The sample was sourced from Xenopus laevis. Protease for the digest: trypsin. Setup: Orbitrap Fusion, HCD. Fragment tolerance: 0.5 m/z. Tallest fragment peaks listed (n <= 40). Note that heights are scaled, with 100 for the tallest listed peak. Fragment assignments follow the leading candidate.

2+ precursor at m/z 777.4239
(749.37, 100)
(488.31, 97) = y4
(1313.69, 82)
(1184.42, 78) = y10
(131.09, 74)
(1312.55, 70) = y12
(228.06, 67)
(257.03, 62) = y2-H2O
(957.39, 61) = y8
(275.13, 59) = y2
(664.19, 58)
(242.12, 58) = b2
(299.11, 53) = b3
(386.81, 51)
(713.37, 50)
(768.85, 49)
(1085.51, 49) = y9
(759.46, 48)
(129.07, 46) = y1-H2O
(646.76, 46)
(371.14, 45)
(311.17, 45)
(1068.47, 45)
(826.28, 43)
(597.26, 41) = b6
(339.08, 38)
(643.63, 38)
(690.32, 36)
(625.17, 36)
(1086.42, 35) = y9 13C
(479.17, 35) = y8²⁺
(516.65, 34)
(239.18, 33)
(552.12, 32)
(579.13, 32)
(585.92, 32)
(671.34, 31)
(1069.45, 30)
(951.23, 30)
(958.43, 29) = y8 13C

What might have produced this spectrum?
  LQGAVQNQQVNVQK: very strong

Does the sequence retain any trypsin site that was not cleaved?
Missed sites: 0.